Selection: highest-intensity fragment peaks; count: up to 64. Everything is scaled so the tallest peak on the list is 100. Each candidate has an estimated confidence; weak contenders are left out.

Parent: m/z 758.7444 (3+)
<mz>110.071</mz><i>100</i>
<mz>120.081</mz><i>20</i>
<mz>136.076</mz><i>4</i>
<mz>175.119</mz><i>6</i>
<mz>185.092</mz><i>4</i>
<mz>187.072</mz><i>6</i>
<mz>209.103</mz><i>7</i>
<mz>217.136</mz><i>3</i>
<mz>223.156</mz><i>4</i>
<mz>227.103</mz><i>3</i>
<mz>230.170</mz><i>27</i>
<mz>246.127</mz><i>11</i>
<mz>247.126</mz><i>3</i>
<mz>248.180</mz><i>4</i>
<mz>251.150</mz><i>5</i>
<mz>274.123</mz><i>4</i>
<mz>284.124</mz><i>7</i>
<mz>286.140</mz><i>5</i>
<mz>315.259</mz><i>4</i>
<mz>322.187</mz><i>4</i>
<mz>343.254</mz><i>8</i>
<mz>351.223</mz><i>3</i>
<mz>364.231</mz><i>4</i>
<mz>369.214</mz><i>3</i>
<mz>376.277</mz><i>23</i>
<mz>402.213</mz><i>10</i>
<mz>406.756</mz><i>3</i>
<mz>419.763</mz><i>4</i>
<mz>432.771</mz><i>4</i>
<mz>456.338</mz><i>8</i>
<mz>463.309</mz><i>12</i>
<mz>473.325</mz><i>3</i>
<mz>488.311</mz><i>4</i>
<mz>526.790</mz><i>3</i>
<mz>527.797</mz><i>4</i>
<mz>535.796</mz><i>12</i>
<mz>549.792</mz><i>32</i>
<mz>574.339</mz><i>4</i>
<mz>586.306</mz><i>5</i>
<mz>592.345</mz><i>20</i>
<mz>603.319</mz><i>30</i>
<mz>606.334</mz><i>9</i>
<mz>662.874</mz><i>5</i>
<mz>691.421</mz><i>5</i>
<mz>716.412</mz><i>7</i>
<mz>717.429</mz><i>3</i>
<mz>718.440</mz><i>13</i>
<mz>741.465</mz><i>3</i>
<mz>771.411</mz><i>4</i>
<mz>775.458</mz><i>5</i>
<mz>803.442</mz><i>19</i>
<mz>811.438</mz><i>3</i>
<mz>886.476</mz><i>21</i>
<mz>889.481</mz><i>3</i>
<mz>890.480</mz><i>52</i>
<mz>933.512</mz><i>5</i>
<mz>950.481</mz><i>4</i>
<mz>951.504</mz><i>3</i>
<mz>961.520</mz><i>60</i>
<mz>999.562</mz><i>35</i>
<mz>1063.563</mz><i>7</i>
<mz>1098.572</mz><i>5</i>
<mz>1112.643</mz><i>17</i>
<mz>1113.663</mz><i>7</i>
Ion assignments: 110.071 -> imm H; 961.520 -> b7; 890.480 -> b6; 999.562 -> y9-CH4SO; 549.792 -> b8++; 603.319 -> y5; 230.170 -> tag ion; 886.476 -> y8-CH4SO; 120.081 -> imm F; 803.442 -> y7; 1112.643 -> y10-CH4SO; 718.440 -> b4; 402.213 -> y3-NH3; 606.334 -> b9++; 343.254 -> b1; 456.338 -> b2; 1063.563 -> y9; 209.103 -> int(AH); 716.412 -> y6; 175.119 -> y1; 187.072 -> int(DA); 251.150 -> int(HL); 586.306 -> y5-NH3; 1098.572 -> b8; 775.458 -> b5; 662.874 -> b10++; 950.481 -> y8; 185.092 -> int(PS); 223.156 -> int(HL-CO); 315.259 -> a1; 322.187 -> y2
First choice: [TMT6plex]-LLFDGDAHLLM[Oxidation]SIPSPFR - confident
Precursor mass error: +1.4 ppm
Matched intensity: 74%
Species: Homo sapiens
Measured neutral mass: 2273.211 Da
Stretches of unproven order: F3-D4, P14-P16

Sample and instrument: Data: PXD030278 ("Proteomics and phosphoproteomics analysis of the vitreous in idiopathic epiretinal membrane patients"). Sample source (organism): Homo sapiens. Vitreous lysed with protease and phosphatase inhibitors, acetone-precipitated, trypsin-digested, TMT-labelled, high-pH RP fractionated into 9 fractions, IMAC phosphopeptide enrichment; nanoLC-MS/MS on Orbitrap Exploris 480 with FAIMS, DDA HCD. Experimental condition: material: vitreous humor. Protease for the digest: trypsin. Fragmentation by HCD; spectra measured on Orbitrap Exploris 480.